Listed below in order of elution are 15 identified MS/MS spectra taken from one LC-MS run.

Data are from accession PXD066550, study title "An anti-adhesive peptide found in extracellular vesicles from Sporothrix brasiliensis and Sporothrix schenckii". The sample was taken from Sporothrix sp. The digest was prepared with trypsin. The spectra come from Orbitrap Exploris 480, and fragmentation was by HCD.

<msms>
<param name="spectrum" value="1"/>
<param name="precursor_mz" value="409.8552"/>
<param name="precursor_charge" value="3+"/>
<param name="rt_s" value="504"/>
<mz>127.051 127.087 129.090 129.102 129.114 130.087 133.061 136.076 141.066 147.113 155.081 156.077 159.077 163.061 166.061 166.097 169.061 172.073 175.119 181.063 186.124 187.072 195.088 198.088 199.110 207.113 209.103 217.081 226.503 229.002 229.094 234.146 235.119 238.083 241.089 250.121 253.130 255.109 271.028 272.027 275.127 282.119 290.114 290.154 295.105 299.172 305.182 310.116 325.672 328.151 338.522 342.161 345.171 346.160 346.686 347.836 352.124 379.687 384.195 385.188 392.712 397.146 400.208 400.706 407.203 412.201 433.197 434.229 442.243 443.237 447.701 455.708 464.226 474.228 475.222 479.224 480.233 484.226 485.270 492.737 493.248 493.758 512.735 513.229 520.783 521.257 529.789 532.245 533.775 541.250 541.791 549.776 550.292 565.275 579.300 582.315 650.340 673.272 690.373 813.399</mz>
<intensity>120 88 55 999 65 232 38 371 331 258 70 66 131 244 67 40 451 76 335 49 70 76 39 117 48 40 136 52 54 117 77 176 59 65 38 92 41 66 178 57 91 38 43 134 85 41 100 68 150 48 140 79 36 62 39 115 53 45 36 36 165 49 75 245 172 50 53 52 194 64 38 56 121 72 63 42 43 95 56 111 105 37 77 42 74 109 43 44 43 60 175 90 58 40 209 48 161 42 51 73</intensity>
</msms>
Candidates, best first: {"EGGGNYAHHASK": "near certain"}
Precursor mass error: +0.8 ppm; Observed mass: 1226.544 Da
Peak labels: 129.102 (y1-H2O), 130.087 (y1-NH3), 136.076 (immonium Y), 147.113 (y1), 159.077 (a2), 169.061 (b2-H2O), 172.073 (int. GGG), 187.072 (b2), 229.094 (int. GGN), 234.146 (y2), 290.154 (y5^2+), 305.182 (y3), 325.672 (y6^2+), 346.160 (int. AHH), 347.836 (y10^3+), 397.146 (b5-H2O), 407.203 (y7^2+), 433.197 (int. HHAS), 442.243 (y4), 455.708 (y8-NH3^2+), 464.226 (y8^2+), 484.226 (y9-NH3^2+), 492.737 (y9^2+), 512.735 (y10-NH3^2+), 541.250 (y11-NH3^2+), 579.300 (y5), 650.340 (y6), 813.399 (y7)

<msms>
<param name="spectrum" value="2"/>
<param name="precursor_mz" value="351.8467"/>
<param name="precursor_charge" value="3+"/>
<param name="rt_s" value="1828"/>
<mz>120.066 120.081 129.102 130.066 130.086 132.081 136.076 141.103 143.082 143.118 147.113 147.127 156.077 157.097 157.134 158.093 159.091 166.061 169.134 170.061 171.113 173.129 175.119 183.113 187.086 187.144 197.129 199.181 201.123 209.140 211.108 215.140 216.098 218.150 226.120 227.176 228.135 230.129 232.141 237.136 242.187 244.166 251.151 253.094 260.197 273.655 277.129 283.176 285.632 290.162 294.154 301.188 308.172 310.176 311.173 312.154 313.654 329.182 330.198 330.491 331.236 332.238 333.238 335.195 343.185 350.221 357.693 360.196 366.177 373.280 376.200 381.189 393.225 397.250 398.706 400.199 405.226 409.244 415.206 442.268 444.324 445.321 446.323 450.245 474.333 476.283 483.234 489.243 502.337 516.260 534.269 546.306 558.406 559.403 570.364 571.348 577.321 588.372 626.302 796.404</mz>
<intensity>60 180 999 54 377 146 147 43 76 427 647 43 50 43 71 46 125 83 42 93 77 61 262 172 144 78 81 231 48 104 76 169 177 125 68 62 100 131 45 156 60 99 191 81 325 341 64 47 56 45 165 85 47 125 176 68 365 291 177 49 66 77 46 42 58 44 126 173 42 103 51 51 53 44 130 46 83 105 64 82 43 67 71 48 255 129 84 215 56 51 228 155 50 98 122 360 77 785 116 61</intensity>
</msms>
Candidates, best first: {"AWGLHEQGR": "very likely"}
Precursor mass error: +2.9 ppm; Observed mass: 1052.518 Da
Peak labels: 158.093 (y1-NH3), 159.091 (immonium W), 175.119 (y1), 230.129 (a2), 232.141 (y2), 313.654 (y5^2+), 360.196 (y3), 398.706 (y7^2+), 483.234 (y8-NH3^2+), 489.243 (y4), 626.302 (y5), 796.404 (y7)

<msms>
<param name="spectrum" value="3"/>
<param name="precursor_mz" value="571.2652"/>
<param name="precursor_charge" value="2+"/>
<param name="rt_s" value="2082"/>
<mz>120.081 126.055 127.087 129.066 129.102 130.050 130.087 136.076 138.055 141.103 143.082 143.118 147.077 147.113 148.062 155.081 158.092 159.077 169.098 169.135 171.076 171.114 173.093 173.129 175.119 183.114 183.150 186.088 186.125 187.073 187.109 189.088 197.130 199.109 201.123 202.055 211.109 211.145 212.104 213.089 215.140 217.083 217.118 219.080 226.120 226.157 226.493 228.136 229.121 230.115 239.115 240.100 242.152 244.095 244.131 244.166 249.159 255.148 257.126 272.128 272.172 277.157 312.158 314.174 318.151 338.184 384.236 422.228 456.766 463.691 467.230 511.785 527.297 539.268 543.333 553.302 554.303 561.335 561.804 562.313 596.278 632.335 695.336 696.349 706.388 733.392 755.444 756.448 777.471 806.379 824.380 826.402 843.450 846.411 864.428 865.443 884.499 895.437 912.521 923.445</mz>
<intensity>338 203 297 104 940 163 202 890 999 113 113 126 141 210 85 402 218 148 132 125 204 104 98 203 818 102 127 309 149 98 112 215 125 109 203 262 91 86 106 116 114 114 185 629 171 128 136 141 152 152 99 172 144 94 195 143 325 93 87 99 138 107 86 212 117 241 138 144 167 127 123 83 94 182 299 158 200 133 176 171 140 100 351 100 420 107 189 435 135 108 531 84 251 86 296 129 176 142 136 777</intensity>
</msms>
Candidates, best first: {"AM[Oxidation]VEVEEYR": "near certain"}
Precursor mass error: +3.3 ppm; Observed mass: 1140.516 Da
Peak labels: 136.076 (immonium Y), 155.081 (b2-CH4SO), 158.092 (y1-NH3), 175.119 (y1), 219.080 (b2), 318.151 (b3), 338.184 (y2), 467.230 (y3), 539.268 (precursor-CH4SO^2+), 596.278 (y4), 695.336 (y5), 806.379 (y6-H2O), 824.380 (y6), 923.445 (y7)

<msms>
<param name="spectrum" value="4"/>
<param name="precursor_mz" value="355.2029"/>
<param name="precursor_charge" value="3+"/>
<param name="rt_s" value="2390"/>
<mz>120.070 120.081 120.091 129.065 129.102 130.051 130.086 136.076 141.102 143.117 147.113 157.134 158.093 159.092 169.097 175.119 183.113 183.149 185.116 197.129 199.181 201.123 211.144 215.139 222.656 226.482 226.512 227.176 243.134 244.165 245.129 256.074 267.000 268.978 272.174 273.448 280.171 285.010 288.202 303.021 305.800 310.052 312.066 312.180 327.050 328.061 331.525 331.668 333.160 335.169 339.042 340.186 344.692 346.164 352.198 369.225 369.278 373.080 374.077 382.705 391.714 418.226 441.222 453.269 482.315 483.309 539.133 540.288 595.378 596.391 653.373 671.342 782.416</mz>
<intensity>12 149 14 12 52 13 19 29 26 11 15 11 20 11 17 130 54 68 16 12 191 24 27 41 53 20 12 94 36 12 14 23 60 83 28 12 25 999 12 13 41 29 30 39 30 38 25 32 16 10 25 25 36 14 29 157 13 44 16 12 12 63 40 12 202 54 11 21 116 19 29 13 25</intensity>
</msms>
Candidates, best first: {"APLELVEHR": "very likely"}
Precursor mass error: +4.4 ppm; Observed mass: 1062.587 Da
Peak labels: 141.102 (a2), 158.093 (y1-NH3), 169.097 (b2), 175.119 (y1), 312.180 (y2), 331.525 (y8^3+), 382.705 (y6-H2O^2+), 391.714 (y6^2+), 441.222 (y3), 540.288 (y4), 653.373 (y5), 782.416 (y6)

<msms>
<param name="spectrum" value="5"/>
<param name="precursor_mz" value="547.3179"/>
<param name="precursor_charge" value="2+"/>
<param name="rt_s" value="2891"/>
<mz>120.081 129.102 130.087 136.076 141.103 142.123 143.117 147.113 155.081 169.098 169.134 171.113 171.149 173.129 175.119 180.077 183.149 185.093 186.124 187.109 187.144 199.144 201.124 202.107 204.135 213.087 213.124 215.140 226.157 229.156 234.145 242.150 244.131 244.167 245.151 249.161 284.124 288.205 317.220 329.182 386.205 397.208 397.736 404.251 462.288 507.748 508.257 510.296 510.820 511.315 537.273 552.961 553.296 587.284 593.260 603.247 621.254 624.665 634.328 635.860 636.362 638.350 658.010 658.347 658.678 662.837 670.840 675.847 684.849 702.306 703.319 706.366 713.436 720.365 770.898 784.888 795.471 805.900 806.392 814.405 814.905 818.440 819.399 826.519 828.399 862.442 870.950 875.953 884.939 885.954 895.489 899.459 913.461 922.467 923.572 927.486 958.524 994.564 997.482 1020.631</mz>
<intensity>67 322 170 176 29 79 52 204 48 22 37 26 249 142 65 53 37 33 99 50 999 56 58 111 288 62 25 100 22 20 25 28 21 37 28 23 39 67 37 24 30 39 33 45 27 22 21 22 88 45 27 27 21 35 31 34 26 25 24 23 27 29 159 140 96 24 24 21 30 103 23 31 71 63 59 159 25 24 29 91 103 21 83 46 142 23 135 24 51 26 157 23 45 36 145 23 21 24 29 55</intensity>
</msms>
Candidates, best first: {"VVGSIQLYSK": "near certain"}
Precursor mass error: +3.0 ppm; Observed mass: 1092.621 Da
Peak labels: 129.102 (y1-H2O), 130.087 (y1-NH3), 136.076 (immonium Y), 147.113 (y1), 171.149 (a2), 199.144 (b2), 234.145 (y2), 397.208 (y3), 510.296 (y4), 638.350 (y5), 895.489 (y8), 994.564 (y9)

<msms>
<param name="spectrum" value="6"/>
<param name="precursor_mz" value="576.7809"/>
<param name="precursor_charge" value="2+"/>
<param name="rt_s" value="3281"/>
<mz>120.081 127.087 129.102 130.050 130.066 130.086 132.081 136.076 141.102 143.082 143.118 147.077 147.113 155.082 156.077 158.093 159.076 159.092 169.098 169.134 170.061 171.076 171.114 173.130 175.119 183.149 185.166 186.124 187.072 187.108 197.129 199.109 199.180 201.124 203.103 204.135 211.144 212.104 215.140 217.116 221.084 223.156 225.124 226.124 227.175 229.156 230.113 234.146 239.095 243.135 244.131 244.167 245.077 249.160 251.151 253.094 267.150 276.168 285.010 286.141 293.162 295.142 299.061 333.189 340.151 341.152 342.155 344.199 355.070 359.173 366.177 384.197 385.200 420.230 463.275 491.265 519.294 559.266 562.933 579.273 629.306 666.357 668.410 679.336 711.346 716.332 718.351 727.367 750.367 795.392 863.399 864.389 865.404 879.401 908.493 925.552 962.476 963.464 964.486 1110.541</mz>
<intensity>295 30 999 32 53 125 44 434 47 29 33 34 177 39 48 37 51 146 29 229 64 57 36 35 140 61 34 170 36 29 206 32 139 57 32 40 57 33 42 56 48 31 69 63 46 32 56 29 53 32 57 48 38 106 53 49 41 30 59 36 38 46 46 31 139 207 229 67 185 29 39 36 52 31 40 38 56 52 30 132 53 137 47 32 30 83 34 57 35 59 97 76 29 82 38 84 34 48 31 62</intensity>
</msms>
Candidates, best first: {"EDLEFSVGTR": "very likely"}
Precursor mass error: +1.2 ppm; Observed mass: 1151.547 Da
Peak labels: 120.081 (immonium F), 158.093 (y1-NH3), 175.119 (y1), 245.077 (b2), 276.168 (y2), 333.189 (y3), 340.151 (b3-H2O), 519.294 (y5), 666.357 (y6), 795.392 (y7), 908.493 (y8)

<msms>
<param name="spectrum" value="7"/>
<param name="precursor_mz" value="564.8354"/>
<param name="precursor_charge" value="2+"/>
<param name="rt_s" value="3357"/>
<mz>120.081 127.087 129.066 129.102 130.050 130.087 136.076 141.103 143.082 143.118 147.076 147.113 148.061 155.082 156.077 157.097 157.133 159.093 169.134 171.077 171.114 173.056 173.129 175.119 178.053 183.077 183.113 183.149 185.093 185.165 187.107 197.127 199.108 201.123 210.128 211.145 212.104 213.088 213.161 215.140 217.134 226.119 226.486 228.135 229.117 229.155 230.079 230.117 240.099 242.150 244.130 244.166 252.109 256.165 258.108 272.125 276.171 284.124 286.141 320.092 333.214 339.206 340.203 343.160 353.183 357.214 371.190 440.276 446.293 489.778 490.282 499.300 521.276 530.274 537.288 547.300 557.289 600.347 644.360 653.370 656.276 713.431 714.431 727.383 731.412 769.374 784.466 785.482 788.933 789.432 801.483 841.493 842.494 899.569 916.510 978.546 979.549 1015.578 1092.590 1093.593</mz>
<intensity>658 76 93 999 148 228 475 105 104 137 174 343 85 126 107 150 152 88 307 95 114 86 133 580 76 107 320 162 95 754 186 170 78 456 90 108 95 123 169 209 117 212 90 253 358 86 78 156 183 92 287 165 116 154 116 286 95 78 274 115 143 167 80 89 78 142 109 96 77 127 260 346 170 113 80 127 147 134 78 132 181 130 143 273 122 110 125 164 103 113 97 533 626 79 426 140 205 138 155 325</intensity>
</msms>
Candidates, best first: {"IVDNLQISVK": "very likely"}
Precursor mass error: +1.1 ppm; Source protein: Vacuolar protein sorting-associated protein 13 (VPS13, A0ABP0CE24); Observed mass: 1127.656 Da
Peak labels: 129.102 (y1-H2O), 130.087 (y1-NH3), 147.113 (y1), 185.165 (a2), 213.161 (b2), 229.155 (y2-NH3), 333.214 (y3), 446.293 (y4), 801.483 (y7), 916.510 (y8), 1015.578 (y9)

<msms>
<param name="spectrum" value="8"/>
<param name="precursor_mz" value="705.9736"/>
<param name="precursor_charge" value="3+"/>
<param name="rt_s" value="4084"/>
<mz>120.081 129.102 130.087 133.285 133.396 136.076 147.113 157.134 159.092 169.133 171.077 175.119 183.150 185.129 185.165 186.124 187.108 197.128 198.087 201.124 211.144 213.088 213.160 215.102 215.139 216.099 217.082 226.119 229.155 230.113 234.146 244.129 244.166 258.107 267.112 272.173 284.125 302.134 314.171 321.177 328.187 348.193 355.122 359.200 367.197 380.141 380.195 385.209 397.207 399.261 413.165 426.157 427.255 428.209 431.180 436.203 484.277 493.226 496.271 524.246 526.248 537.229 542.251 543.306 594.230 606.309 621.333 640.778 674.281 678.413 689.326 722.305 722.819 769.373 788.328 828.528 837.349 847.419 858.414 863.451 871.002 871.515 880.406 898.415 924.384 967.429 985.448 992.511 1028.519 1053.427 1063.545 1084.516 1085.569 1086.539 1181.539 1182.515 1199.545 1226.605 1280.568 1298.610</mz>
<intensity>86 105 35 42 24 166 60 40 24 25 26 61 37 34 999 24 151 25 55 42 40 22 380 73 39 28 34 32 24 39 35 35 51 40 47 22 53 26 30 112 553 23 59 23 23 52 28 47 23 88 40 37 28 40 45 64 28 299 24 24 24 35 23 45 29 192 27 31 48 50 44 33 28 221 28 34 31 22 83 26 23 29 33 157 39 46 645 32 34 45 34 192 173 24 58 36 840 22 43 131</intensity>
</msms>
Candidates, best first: {"QGDAAVMYGGLESYHAMC[Carbamidomethyl]R": "very likely"}
Precursor mass error: +0.8 ppm; Observed mass: 2114.899 Da
Peak labels: 136.076 (immonium Y), 175.119 (y1), 355.122 (b4-NH3), 426.157 (b5-NH3), 524.246 (b6-H2O), 537.229 (y4), 542.251 (b6), 640.778 (y11^2+), 674.281 (y5), 722.305 (y12^2+), 837.349 (y6), 924.384 (y7), 1053.427 (y8), 1280.568 (y11)
Likely interfering peptide: IVDVSEYLGDSSK, 2+, precursor 706.35. Ions: 147.113 (y1), 213.160 (b2), 234.146 (y2), 321.177 (y3), 328.187 (b3), 427.255 (b4), 436.203 (y4), 493.226 (y5), 606.309 (y6), 769.373 (y7), 898.415 (y8), 985.448 (y9), 1084.516 (y10), 1199.545 (y11), 1298.610 (y12)

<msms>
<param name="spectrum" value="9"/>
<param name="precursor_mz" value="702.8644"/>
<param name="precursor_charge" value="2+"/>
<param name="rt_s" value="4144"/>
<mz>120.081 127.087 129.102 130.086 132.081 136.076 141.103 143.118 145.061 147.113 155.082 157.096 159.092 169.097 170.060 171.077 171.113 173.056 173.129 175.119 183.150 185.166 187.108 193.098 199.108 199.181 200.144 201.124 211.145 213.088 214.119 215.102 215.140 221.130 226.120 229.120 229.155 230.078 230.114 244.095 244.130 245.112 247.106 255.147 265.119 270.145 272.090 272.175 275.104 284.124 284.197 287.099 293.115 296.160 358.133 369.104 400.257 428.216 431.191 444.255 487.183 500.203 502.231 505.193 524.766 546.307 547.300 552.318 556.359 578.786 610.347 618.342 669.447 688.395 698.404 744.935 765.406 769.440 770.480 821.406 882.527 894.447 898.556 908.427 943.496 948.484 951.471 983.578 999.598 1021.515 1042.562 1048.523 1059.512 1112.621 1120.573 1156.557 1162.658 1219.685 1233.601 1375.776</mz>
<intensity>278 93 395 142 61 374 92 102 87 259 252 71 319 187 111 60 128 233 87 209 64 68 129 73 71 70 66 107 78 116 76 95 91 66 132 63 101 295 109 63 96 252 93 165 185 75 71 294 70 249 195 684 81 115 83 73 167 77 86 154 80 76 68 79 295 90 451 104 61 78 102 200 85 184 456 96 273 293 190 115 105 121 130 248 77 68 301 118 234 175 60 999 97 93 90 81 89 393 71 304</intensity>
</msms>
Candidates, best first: {"EYETLAPMVVPR": "near certain"}
Precursor mass error: +1.7 ppm; Observed mass: 1403.714 Da
Peak labels: 136.076 (immonium Y), 175.119 (y1), 255.147 (y2-NH3), 265.119 (a2), 272.175 (y2), 275.104 (b2-H2O), 293.115 (b2), 505.193 (b4-H2O), 698.404 (y6), 769.440 (y7), 882.527 (y8), 983.578 (y9), 1112.621 (y10)

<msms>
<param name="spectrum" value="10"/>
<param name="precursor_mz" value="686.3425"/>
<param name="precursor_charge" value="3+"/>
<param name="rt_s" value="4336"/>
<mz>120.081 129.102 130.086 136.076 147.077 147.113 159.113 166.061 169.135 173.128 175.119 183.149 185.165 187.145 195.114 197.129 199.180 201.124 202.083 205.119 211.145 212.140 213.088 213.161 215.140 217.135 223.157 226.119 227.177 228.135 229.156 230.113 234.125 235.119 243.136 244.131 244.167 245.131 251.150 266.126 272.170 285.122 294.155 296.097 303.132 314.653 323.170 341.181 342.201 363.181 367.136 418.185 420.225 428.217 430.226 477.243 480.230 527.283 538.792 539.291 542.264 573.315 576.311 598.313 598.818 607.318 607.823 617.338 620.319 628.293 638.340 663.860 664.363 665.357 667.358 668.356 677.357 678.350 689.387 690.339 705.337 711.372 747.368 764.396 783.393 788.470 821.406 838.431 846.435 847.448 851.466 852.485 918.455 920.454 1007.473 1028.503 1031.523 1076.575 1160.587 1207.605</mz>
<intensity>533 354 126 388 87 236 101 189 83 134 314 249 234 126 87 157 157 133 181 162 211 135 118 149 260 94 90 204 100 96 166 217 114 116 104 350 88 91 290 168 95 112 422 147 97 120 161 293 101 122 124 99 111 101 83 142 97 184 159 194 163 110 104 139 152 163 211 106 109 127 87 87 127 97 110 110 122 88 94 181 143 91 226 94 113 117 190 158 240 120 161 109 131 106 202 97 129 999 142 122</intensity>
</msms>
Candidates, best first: {"SNTLGYTLSISHYGYQPR": "very likely"}
Precursor mass error: +2.1 ppm; Observed mass: 2056.006 Da
Peak labels: 136.076 (immonium Y), 175.119 (y1), 202.083 (b2), 272.170 (y2), 285.122 (b3-H2O), 303.132 (b3), 620.319 (y5), 711.372 (y12^2+), 783.393 (y6), 821.406 (y14^2+), 920.454 (y7), 1007.473 (y8), 1207.605 (y10)

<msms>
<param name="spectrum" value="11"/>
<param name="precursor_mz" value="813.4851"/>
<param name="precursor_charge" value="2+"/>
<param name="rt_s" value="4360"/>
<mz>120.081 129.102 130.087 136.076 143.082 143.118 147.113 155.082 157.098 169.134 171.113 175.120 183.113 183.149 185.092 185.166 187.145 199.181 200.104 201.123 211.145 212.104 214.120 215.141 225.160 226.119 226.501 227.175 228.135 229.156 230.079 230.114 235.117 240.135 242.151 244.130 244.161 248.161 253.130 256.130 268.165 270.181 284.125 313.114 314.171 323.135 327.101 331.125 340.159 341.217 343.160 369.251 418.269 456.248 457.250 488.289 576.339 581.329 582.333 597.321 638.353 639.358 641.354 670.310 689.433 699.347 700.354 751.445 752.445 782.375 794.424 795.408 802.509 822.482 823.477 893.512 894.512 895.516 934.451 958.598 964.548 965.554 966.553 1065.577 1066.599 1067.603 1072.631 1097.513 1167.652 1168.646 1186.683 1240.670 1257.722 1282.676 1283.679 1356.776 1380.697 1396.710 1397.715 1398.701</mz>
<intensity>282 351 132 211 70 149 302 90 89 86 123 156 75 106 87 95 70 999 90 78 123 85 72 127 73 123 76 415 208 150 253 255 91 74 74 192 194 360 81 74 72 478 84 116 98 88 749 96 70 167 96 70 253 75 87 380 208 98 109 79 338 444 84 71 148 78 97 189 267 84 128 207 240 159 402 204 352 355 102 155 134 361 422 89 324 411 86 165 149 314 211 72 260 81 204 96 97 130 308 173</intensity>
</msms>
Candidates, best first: {"VGIVANNGVLLSTAAVK": "near certain"}
Precursor mass error: +2.7 ppm; Observed mass: 1624.956 Da
Peak labels: 129.102 (a2), 130.087 (y1-NH3), 147.113 (y1), 157.098 (b2), 229.156 (y2-NH3), 270.181 (b3), 369.251 (b4), 576.339 (y6), 802.509 (y8), 958.598 (y10), 1072.631 (y11), 1186.683 (y12), 1257.722 (y13), 1356.776 (y14)

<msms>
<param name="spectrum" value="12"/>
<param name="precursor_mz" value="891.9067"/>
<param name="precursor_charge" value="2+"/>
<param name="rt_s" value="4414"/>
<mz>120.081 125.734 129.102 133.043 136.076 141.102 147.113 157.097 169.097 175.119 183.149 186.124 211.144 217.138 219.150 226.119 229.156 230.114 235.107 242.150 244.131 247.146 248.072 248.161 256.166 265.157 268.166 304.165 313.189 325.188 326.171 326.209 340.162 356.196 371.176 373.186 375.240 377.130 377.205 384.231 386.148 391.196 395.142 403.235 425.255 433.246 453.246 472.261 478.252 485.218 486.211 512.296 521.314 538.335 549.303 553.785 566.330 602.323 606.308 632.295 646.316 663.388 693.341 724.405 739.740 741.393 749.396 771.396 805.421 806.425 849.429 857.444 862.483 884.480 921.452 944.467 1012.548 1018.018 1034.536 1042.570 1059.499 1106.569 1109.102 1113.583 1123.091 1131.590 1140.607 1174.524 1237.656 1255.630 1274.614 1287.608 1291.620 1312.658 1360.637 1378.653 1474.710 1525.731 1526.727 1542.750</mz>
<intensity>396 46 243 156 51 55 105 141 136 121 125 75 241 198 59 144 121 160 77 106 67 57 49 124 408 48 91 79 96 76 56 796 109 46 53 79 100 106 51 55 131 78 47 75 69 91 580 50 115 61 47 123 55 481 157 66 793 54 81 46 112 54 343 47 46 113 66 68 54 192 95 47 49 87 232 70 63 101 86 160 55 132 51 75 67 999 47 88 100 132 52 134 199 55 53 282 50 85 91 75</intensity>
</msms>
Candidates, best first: {"MIDDSDPM[Oxidation]LFAQEVR": "very likely"}
Precursor mass error: +1.4 ppm; Source protein: PDZ GRASP-type domain-containing protein (SEUCBS140593_009834, A0ABP0CY52); Observed mass: 1781.799 Da
Peak labels: 120.081 (immonium F), 175.119 (y1), 217.138 (a2), 403.235 (y3), 553.785 (y9^2+), 602.323 (y5), 749.396 (y6), 862.483 (y7), 1042.570 (y9-CH4SO), 1106.569 (y9), 1291.620 (y11-NH3)
Likely interfering peptide: VGVFSC[Carbamidomethyl]PIDISQTETK, 2+, precursor 890.95. Ions: 147.113 (y1), 157.097 (b2), 248.161 (y2), 256.166 (b3), 377.205 (y3), 478.252 (y4), 606.308 (y5), 693.341 (y6), 806.425 (y7), 921.452 (y8), 1034.536 (y9), 1131.590 (y10), 1378.653 (y12), 1525.731 (y13)

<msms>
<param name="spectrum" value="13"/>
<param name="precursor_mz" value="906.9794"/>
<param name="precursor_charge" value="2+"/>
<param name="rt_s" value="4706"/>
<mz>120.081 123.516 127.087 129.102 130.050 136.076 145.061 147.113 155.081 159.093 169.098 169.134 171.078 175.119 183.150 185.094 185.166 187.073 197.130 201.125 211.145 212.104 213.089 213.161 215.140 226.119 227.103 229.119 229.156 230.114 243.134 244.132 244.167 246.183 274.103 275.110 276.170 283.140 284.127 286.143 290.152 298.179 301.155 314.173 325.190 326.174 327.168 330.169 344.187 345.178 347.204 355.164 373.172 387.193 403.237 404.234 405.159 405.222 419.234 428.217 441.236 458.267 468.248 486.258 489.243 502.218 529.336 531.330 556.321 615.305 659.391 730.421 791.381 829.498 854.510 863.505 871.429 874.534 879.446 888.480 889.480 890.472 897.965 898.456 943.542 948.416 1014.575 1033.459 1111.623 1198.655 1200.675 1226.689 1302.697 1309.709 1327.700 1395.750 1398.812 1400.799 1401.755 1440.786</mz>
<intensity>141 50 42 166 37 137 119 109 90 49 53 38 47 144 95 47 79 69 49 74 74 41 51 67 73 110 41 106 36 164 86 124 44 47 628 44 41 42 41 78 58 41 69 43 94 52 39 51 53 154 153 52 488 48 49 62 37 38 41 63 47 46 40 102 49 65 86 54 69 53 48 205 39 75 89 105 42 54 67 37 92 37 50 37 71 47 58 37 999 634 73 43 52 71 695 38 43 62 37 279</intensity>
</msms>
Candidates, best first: {"SGEVIESPANVAQAIATR": "near certain"}
Precursor mass error: +3.6 ppm; Observed mass: 1811.944 Da
Peak labels: 145.061 (b2), 169.098 (int. PA), 175.119 (y1), 185.094 (int. SP), 185.166 (int. VI-CO), 187.073 (int. GE), 201.125 (int. EV-CO), 213.161 (int. VI), 215.140 (int. IE-CO), 229.119 (int. EV), 243.134 (int. IE), 274.103 (b3), 276.170 (y2), 283.140 (int. PAN), 286.143 (int. GEV), 330.169 (int. IES), 345.178 (a4), 347.204 (y3), 355.164 (b4-H2O), 373.172 (b4), 468.248 (b5-H2O), 486.258 (b5), 531.330 (y5), 556.321 (y11^2+), 615.305 (b6), 659.391 (y6), 730.421 (y7), 829.498 (y8), 897.965 (precursor-H2O^2+), 898.456 (precursor-NH3^2+), 943.542 (y9), 1014.575 (y10), 1111.623 (y11), 1198.655 (y12), 1309.709 (y13-H2O), 1327.700 (y13), 1440.786 (y14)

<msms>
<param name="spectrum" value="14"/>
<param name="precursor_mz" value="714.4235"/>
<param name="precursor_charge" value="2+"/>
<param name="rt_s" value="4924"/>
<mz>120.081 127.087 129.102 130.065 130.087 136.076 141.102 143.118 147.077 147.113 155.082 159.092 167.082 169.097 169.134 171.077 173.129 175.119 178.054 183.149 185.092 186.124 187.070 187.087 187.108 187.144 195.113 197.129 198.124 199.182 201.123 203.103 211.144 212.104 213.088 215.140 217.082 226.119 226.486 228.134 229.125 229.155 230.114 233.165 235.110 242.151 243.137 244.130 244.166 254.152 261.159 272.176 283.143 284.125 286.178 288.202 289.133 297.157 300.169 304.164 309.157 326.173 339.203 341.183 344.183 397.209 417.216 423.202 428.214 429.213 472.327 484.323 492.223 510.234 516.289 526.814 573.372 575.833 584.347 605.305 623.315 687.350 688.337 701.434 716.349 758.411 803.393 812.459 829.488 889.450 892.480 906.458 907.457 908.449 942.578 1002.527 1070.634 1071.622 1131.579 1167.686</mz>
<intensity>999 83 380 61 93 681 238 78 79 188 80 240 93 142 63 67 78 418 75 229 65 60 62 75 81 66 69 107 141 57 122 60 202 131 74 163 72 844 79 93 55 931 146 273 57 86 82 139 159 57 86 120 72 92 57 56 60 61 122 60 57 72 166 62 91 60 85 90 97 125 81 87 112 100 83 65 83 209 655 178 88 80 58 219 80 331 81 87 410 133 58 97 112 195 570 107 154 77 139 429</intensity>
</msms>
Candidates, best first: {"FLPQLQQTALLR": "near certain"}
Precursor mass error: +2.0 ppm; Source protein: Golgi apyrase (YND1_1, A0ABP0AVQ0); Observed mass: 1426.832 Da
Peak labels: 120.081 (immonium F), 175.119 (y1), 233.165 (a2), 261.159 (b2), 286.178 (int. TAL), 288.202 (y2), 339.203 (int. LPQ), 429.213 (int. QQTA), 472.327 (y4), 526.814 (y9-H2O^2+), 573.372 (y5), 575.833 (y10-NH3^2+), 584.347 (y10^2+), 701.434 (y6), 812.459 (y7-NH3), 829.488 (y7), 942.578 (y8), 1070.634 (y9), 1167.686 (y10)

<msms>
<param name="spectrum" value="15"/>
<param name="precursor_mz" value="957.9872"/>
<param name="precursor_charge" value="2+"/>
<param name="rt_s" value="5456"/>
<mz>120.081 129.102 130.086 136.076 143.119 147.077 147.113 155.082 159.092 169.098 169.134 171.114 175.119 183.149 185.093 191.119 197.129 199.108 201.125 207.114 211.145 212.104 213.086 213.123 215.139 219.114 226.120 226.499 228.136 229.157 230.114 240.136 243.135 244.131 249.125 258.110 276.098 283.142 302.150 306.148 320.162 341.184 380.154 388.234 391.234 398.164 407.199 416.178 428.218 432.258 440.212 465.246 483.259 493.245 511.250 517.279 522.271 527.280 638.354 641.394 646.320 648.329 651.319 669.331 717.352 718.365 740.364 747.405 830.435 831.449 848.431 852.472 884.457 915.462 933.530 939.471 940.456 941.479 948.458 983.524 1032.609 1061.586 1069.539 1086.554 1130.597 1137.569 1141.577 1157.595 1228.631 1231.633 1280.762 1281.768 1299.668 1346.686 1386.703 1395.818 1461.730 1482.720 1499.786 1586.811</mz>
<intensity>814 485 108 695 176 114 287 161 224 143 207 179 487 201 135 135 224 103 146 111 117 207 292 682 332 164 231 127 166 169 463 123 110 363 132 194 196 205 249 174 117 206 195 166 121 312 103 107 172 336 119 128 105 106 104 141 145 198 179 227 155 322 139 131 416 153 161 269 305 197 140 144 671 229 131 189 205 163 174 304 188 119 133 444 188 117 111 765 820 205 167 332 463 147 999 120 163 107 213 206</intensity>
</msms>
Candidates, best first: {"EGAASLSAAAQQIAEEAAAR": "very likely"}
Precursor mass error: +8.1 ppm; Source protein: Inhibitor of growth protein N-terminal histone-binding domain-containing protein (SEPCBS57363_000532, A0ABP0D569); Observed mass: 1913.960 Da
Peak labels: 175.119 (y1), 230.114 (a3), 258.110 (b3), 388.234 (y4), 398.164 (b5-H2O), 416.178 (b5), 511.250 (b6-H2O), 517.279 (y5), 646.320 (y6), 669.331 (b8-H2O), 717.352 (y7), 740.364 (b9-H2O), 830.435 (y8), 884.457 (y19-H2O^2+), 941.479 (y9-NH3), 1069.539 (y10-NH3), 1086.554 (y10), 1157.595 (y11), 1228.631 (y12), 1299.668 (y13), 1386.703 (y14), 1499.786 (y15), 1586.811 (y16)